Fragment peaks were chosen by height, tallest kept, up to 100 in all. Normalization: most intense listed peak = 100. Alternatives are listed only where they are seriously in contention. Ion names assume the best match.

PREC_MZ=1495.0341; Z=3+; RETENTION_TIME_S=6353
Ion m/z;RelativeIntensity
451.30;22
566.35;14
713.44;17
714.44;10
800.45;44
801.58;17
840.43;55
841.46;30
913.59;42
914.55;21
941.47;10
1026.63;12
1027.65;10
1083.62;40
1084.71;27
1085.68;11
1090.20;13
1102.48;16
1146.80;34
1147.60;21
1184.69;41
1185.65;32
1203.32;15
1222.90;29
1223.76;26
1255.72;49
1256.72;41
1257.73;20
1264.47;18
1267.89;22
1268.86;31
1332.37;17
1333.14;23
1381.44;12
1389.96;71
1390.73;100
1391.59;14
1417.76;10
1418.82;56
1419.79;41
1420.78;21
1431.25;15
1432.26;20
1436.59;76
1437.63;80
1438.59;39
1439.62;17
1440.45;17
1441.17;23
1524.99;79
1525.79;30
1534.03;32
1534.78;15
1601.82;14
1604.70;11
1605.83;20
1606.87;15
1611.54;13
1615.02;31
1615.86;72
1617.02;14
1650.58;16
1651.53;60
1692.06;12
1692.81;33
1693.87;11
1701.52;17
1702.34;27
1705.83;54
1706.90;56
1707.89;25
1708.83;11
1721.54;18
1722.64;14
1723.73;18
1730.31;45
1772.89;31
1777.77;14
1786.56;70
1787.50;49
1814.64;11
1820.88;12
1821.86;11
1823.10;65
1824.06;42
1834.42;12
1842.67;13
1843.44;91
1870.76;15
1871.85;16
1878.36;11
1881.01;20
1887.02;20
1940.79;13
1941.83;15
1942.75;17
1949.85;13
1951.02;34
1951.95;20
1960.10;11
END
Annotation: 451.30 -> y1 | 566.35 -> y2 | 713.44 -> y3 | 714.44 -> y3 isotope | 800.45 -> y4 | 801.58 -> y4 isotope | 840.43 -> b4 | 841.46 -> b4 isotope | 913.59 -> y5 | 914.55 -> y5 isotope | 941.47 -> b5 | 1026.63 -> y6 | 1083.62 -> y7 | 1084.71 -> y7 isotope | 1146.80 -> b18 2+ | 1184.69 -> y8 | 1185.65 -> y8 isotope | 1203.32 -> b19 2+ | 1222.90 -> y18 2+ | 1255.72 -> y9 | 1256.72 -> y9 isotope | 1264.47 -> b7 | 1267.89 -> b20 2+ | 1332.37 -> b21 2+ | 1381.44 -> y21 2+ | 1389.96 -> b22 2+ | 1418.82 -> y10 | 1419.79 -> y10 isotope | 1431.25 -> b23-H2O 2+ | 1436.59 -> b9 | 1437.63 -> b9 isotope | 1605.83 -> b25-H2O 2+ | 1615.02 -> b25 2+ | 1692.06 -> y28 2+ | 1705.83 -> y12 | 1706.90 -> y12 isotope | 1820.88 -> y13 | 1821.86 -> y13 isotope | 1842.67 -> b30 2+ | 1940.79 -> b15 | 1941.83 -> b15 isotope | 1949.85 -> y14
Possible sequences:
  (tmtpro)-YQEDTC(cam)YGDAGSAFAVHDLEEDTWYATGILSFDK(tmtpro)	very strong, 99%
Elemental formula: C188[13C]14H290N42[15N]4O67S
Mass error: +0.7 ppm
Explained intensity: 45%
Cleavages seen: 23 of 33
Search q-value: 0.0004
From protein: Haptoglobin (HP, P00738)
Location: 346-379
Species: Homo sapiens
Residues the ladder does not order: Y1-D4, G8-D9, A10-A13, F14-A15, H17-D18, T23-W24

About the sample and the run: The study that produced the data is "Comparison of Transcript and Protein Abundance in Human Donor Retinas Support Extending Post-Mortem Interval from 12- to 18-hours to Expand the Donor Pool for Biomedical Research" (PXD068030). Species sampled: Homo sapiens. The sample: material: retina (macular punch inferior to fovea); mixed in multiplex: post-mortem interval 12 h and 18 h, 7 donors; fraction: high pH fraction 26% acetonitrile. Protein cleavage by trypsin. The peptide ions were fragmented by CID; the mass spectrometer was Orbitrap Eclipse. Fragment m/z values are accurate only to about 0.5.